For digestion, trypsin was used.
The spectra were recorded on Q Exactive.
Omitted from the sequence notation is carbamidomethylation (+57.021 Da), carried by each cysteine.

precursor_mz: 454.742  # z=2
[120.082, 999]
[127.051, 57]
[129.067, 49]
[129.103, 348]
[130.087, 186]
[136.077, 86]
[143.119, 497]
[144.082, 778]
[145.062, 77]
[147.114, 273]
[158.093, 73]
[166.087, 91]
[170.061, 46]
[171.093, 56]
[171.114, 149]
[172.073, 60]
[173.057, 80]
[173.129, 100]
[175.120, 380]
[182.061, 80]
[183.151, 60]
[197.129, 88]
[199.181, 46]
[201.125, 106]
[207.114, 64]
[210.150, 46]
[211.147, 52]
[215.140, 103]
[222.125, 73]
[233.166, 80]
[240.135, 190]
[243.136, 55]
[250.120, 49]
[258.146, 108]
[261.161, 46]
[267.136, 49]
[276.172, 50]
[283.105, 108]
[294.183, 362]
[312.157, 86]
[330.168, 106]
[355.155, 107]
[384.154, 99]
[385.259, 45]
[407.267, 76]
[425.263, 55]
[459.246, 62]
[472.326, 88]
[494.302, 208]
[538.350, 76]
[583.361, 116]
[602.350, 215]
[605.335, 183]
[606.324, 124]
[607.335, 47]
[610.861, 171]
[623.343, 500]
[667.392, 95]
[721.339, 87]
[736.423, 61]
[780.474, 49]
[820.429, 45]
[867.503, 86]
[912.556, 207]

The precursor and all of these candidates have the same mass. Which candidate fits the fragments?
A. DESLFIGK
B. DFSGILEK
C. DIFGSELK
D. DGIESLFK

D

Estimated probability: 99%
Peak annotations:
immonium F	120.082
y1-H2O	129.103
y1-NH3	130.087
a2	145.062
y1	147.114
b2	173.057
a3	258.146
y2-H2O	276.172
y2	294.183
int IES-H2O	312.157
int IES	330.168
y3	407.267
y4	494.302
y5-H2O	605.335
y5-NH3	606.324
y5	623.343
y6	736.423